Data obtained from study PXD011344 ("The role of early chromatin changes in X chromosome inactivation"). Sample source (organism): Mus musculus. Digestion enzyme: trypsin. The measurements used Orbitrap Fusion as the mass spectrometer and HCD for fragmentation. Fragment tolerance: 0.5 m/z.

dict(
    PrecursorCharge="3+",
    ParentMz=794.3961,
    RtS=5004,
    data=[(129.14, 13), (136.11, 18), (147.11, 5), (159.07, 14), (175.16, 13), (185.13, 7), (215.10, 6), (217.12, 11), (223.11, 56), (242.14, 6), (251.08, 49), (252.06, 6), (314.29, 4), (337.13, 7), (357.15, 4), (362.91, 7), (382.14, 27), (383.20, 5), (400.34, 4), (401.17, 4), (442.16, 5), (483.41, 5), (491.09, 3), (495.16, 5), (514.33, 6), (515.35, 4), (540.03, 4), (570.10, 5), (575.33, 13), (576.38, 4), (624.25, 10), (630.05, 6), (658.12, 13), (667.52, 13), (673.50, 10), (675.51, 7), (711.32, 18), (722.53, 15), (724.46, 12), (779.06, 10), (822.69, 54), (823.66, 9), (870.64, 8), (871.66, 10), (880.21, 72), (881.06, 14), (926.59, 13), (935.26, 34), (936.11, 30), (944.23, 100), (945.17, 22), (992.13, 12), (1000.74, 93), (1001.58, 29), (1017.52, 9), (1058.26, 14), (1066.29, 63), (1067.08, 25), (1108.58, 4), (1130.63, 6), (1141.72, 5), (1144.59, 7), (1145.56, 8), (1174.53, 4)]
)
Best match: SYMLQDSLEHVQLFDLMRR
P(correct): 99%
PTMs: none
Molecular formula: C104H165N29O31S2
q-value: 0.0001
Order taken from the database: S1-Y2, H10-D15, L16-R18
Identified fragments: 944.23 (y15++), 1000.74 (y16++), 880.21 (y14++), 1066.29 (y17++), 223.11 (a2), 822.69 (y13++), 251.08 (b2), 382.14 (b3), 136.11 (imm(Y)), 711.32 (y17+++), 722.53 (y11++), 667.52 (y16+++), 175.16 (y1), 658.12 (y10++), 575.33 (y4), 779.06 (y12++), 495.16 (b4), 383.20 (b3 M+1), 576.38 (y4 M+1)